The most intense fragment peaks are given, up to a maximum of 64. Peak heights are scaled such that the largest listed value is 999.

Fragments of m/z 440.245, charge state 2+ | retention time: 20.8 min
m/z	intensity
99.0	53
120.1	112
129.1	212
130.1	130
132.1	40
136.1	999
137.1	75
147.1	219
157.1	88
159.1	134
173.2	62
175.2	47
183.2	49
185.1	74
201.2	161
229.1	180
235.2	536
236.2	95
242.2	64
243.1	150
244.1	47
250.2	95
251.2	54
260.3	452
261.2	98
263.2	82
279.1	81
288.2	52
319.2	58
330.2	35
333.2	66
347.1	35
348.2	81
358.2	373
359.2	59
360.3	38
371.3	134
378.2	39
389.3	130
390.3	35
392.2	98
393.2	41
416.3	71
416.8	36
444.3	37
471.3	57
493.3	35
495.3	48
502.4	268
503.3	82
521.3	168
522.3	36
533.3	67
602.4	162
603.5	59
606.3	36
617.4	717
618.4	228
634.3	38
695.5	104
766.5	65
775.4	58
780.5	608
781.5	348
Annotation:
- y1 +K, 147.1
- y2 +L, 260.3
- y3 +E, 389.3
- y4 +L, 502.4
- y5 +D, 617.4
- y6 +Y, 780.5
- b2 +VY, 263.2
- b3 +D, 378.2
- y1-18, 129.1
- y3-18, 371.3
- b5-18, 602.4
- a2, 235.2
- Y immonium, 136.1
- y3 13C, 390.3
- y4 13C, 503.3
- b5-18 13C, 603.5
- y5 13C, 618.4
- y6 13C, 781.5
Leading candidate: VYDLELK (99%)
Chemical formula: C41H66N8O13
Protein match: PilT protein domain protein (Nmar_1054, A9A4H2)
Protein positions: 398-404
Protein's organism: Nitrosopumilus maritimus
Residues the ladder does not order: none

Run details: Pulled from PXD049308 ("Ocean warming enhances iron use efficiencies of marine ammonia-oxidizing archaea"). Derived from Nitrosopumilus maritimus SCM1. Recorded for this sample: strain: SCM1; material: whole cells; medium: trace metal clean medium with 1 mM ammonia. The proteins underwent trypsin digestion. Spectrometer: Orbitrap Fusion. The fragment scans are low resolution (about ±0.5 m/z).